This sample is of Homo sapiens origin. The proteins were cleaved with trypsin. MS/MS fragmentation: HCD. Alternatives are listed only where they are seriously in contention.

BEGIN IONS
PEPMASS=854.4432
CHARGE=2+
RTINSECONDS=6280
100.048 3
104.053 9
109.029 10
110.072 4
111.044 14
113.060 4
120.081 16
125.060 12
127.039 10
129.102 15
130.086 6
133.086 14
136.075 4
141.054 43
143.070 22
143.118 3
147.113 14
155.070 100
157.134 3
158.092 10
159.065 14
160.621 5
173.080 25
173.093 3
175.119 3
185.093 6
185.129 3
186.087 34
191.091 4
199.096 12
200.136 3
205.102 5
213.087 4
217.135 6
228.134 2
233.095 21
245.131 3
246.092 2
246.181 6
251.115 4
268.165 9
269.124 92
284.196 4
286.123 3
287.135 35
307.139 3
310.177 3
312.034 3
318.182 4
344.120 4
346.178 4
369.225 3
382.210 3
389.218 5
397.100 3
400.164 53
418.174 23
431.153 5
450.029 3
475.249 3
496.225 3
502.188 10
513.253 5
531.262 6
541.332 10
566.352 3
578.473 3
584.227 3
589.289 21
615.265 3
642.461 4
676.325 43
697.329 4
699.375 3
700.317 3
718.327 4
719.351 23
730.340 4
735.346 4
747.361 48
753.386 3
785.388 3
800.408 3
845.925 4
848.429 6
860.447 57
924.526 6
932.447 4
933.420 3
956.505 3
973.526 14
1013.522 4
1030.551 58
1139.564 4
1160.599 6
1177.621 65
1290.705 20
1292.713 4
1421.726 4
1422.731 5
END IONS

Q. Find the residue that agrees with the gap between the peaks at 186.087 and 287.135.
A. The spacing of 101.048 matches threonine (T), whose residue mass is 101.048.

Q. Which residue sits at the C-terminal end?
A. Residue: lysine (K).

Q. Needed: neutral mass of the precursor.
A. Evaluating 2 × (m/z − 1.00728) gives 1706.872 Da.

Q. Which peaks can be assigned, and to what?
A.
m/z 147.113: y1
m/z 246.181: y2
m/z 475.249: y4
m/z 589.289: y5
m/z 676.325: y6
m/z 747.361: y7
m/z 860.447: y8
m/z 973.526: y9
m/z 1030.551: y10
m/z 1177.621: y11
m/z 1290.705: y12
m/z 186.087: b2
m/z 287.135: b3
m/z 418.174: b4
m/z 531.262: b5
m/z 735.346: b7
m/z 848.429: b8
m/z 129.102: y1-H2O
m/z 130.086: y1-NH3
m/z 730.340: y7-NH3
m/z 956.505: y9-NH3
m/z 1013.522: y10-NH3
m/z 1160.599: y11-NH3
m/z 753.386: y14-NH3²⁺
m/z 269.124: b3-H2O
m/z 400.164: b4-H2O
m/z 513.253: b5-H2O
m/z 718.327: b7-NH3
m/z 158.092: a2
m/z 845.925: prec-NH3²⁺
m/z 157.134: internal LA-CO
m/z 173.093: internal AT
m/z 185.129: internal LA
m/z 205.102: internal TM-CO
m/z 217.135: internal MI-CO
m/z 233.095: internal TM
m/z 245.131: internal MI
m/z 284.196: internal GIL
m/z 318.182: internal IFG
m/z 344.120: internal NND
m/z 346.178: internal TMI
m/z 431.153: internal SNND
m/z 104.053: M immonium
m/z 120.081: F immonium

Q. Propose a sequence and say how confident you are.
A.
1. NATMIFGILASNNDVK, probability 99%

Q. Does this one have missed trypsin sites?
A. No site was missed.

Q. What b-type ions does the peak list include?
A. b2, b3, b4, b5, b7 and b8.

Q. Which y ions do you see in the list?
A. y1, y2, y4, y5, y6, y7, y8, y9, y10, y11 and y12.

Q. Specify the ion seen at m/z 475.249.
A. The signal at m/z 475.249 is annotated y4: the last 4 residues (NDVK), charge 1+.